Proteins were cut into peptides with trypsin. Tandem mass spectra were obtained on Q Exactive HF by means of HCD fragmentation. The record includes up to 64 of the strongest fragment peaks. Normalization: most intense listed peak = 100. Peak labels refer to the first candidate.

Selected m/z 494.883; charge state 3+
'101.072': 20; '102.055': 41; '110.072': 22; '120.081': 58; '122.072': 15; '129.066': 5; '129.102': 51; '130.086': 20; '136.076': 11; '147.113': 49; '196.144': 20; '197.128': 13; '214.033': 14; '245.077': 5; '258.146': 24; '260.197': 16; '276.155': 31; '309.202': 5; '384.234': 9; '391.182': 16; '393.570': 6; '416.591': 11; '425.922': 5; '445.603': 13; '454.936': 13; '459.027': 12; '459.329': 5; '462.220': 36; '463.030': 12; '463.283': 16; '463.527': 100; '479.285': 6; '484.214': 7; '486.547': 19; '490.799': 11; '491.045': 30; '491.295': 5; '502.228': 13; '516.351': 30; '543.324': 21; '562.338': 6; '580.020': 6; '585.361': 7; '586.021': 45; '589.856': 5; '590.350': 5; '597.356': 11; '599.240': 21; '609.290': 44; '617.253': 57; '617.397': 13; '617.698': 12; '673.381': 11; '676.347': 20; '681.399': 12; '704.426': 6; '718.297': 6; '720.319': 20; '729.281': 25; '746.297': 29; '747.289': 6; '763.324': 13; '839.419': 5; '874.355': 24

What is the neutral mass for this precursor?
The neutral mass is 1481.627 Da, from (m/z − 1.00728) × 3.

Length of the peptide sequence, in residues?
Residues: 12.

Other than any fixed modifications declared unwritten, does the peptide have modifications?
No modification to report.

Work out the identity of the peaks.
147.113: y1 | 276.155: y2 | 391.182: y3 | 462.220: y4 | 609.290: y5 | 502.228: b4 | 617.253: b5 | 746.297: b6 | 874.355: b7 | 129.102: y1-H2O | 130.086: y1-NH3 | 258.146: y2-H2O | 720.319: y6-NH3 | 484.214: b4-H2O | 102.055: a1 | 718.297: a6 | 245.077: internal DE | 101.072: imm. Q | 120.081: imm. F

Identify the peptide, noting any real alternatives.
ERTDDEQFADEK, almost certain, 99%